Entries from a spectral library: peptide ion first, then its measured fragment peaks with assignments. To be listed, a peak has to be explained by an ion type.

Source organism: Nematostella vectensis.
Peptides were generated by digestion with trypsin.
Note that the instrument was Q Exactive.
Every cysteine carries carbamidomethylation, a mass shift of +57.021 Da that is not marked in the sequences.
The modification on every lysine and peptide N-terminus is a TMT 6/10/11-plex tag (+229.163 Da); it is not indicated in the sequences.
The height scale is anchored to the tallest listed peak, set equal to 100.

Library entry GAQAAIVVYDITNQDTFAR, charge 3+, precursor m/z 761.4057
```text
MZ 101.071 INT 1 = imm(Q)
MZ 112.087 INT 2 = imm(R-17)
MZ 120.081 INT 2 = imm(F)
MZ 136.075 INT 21 = imm(Y)
MZ 158.092 INT 2 = y1-17
MZ 171.149 INT 5 = int. VV-28
MZ 175.118 INT 15 = y1
MZ 185.164 INT 1 = int. IV-28
MZ 199.143 INT 5 = int. VV
MZ 213.159 INT 2 = int. IV
MZ 215.138 INT 2 = int. IT
MZ 216.097 INT 1 = int. TN
MZ 229.129 INT 2 = y2-17
MZ 230.169 INT 3 = intact tag
MZ 235.143 INT 4 = int. VY-28
MZ 243.108 INT 2 = int. NQ
MZ 246.155 INT 5 = y2
MZ 251.101 INT 1 = int. YD-28
MZ 263.138 INT 2 = int. VY
MZ 279.096 INT 5 = int. YD
MZ 330.165 INT 1 = int. DIT
MZ 376.196 INT 1 = y3-17
MZ 378.165 INT 6 = int. VYD
MZ 393.223 INT 5 = y3
MZ 459.182 INT 1 = int. TNQD
MZ 477.234 INT 2 = int. VVYD
MZ 486.285 INT 7 = b3
MZ 494.270 INT 18 = y4
MZ 529.326 INT 2 = a4
MZ 557.323 INT 33 = b4
MZ 600.364 INT 4 = a5
MZ 609.297 INT 7 = y5
MZ 628.359 INT 100 = b5
MZ 713.448 INT 6 = a6
MZ 720.329 INT 2 = y6-17
MZ 737.355 INT 6 = y6
MZ 741.443 INT 85 = b6
MZ 812.514 INT 1 = a7
MZ 834.371 INT 3 = y7-17
MZ 840.511 INT 42 = b7
MZ 851.397 INT 13 = y7
MZ 935.420 INT 2 = y8-17
MZ 939.579 INT 11 = b8
MZ 952.445 INT 21 = y8
MZ 1048.504 INT 2 = y9-17
MZ 1065.528 INT 13 = y9
MZ 1162.543 INT 1 = y10-18
MZ 1180.555 INT 12 = y10
MZ 1217.668 INT 5 = b10
MZ 1325.608 INT 1 = y11-18
MZ 1343.617 INT 14 = y11
MZ 1442.685 INT 5 = y12
MZ 1541.756 INT 1 = y13
```
Match confidence: 99%

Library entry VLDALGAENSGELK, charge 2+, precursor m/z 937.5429
```text
MZ 230.169 INT 100 = intact tag
MZ 301.242 INT 16 = a1
MZ 329.237 INT 23 = b1
MZ 376.274 INT 38 = y1
MZ 442.321 INT 10 = b2
MZ 489.358 INT 13 = y2
MZ 557.347 INT 32 = b3
MZ 628.385 INT 12 = b4
MZ 675.430 INT 4 = y4
MZ 741.468 INT 7 = b5
MZ 762.456 INT 4 = y5
MZ 798.498 INT 5 = b6
MZ 876.503 INT 4 = y6
MZ 1005.550 INT 4 = y7
MZ 1133.597 INT 9 = y9
MZ 1246.692 INT 3 = y10
MZ 1317.721 INT 5 = y11
MZ 1432.762 INT 3 = y12
```
Match confidence: 90%

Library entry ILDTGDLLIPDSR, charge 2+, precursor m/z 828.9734
```text
MZ 112.087 INT 3 = imm(R-17)
MZ 158.092 INT 5 = y1-17
MZ 175.118 INT 17 = y1
MZ 185.091 INT 3 = int. PD-28
MZ 213.086 INT 5 = int. PD
MZ 230.169 INT 48 = intact tag
MZ 244.139 INT 3 = y2-18
MZ 262.150 INT 100 = y2
MZ 315.258 INT 13 = a1
MZ 343.253 INT 21 = b1
MZ 360.151 INT 2 = y3-17
MZ 456.337 INT 7 = b2
MZ 457.202 INT 10 = y4-17
MZ 474.229 INT 13 = y4
MZ 571.365 INT 22 = b3
MZ 587.312 INT 3 = y5
MZ 672.413 INT 3 = b4
MZ 700.394 INT 3 = y6
MZ 813.480 INT 20 = y7
MZ 819.964 INT 4 = parent-18(2+)
MZ 844.457 INT 28 = b6
MZ 957.542 INT 19 = b7
MZ 985.529 INT 3 = y9
MZ 1070.627 INT 22 = b8
MZ 1086.574 INT 14 = y10
MZ 1183.708 INT 13 = b9
MZ 1201.601 INT 7 = y11
MZ 1314.685 INT 13 = y12
MZ 1395.790 INT 7 = b11
```
Match confidence: 99%